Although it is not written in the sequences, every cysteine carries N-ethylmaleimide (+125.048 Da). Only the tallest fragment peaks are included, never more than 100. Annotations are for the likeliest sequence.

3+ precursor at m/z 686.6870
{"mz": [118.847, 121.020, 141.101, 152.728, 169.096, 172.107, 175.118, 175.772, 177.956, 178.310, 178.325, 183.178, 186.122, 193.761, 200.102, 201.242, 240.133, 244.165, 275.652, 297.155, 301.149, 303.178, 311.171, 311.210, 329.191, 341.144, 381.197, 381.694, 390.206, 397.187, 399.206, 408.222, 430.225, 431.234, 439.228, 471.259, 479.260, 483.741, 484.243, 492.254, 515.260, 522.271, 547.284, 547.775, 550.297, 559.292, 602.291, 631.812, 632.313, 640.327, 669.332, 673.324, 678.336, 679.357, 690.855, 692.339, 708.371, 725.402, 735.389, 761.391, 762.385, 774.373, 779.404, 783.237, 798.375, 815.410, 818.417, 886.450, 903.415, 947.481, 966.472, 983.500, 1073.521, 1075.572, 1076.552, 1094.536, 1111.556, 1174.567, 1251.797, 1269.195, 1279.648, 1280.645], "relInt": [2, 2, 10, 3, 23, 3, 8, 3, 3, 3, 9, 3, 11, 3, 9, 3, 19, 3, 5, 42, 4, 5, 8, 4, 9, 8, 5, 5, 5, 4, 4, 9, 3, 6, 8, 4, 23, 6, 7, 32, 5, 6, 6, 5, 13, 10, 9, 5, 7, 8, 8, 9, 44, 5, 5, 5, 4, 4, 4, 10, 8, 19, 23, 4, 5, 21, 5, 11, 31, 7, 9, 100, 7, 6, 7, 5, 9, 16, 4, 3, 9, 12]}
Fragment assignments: 175.118 -> y(1) +R, 303.178 -> y(2) +Q, 431.234 -> y(3) +Q, 559.292 -> y(4) +Q, 815.410 -> y(6) +QQ, 886.450 -> y(7) +A, 983.500 -> y(8) +P, 492.254 -> y(8) 2+, 1111.556 -> y(9) +Q, 1279.648 -> y(11) +PA, 640.327 -> y(11) 2+, 690.855 -> y(12) 2+ +T, 169.096 -> b(2) +PA, 240.133 -> b(3) +A, 408.222 -> b(5) +PA, 479.260 -> b(6) +A, 550.297 -> b(7) +A, 779.404 -> b(9) +QT, 947.481 -> b(11) +PA, 798.375 -> y(6)-NH3, 966.472 -> y(8)-NH3, 483.741 -> y(8)-NH3 2+, 1094.536 -> y(9)-NH3, 547.775 -> y(9)-NH3 2+, 631.812 -> y(11)-NH3 2+, 761.391 -> b(9)-H2O, 762.385 -> b(9)-NH3, 141.101 -> a(2), 172.107 -> internal-AQ-CO, 200.102 -> internal-AQ, 297.155 -> internal-PAQ, 301.149 -> internal-AQT, 311.171 -> internal-AAPA, 439.228 -> internal-PAAAQ, 632.313 -> y(11)-NH3 2+ iso1, 1280.645 -> y(11) iso1
Leading candidate: PAAPAAAQTPAQPAQQQQQR
Probability: 99%
PTMs: none; Monoisotopic mass: 2057.0402 Da; Intensity explained: 61%; Backbone bonds with an ion: 15 of 19; Observed mass: 2057.039 Da

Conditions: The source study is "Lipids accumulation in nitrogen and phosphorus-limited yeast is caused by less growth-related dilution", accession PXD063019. Species in the dataset: Yarrowia lipolytica and Rhodotorula toruloides. The sample: strain: IFO0880; material: cells; method: label-free data-dependent acquisition, Orbitrap Fusion Lumos. Proteins were subjected to digestion with trypsin. The spectra were recorded with HCD fragmentation.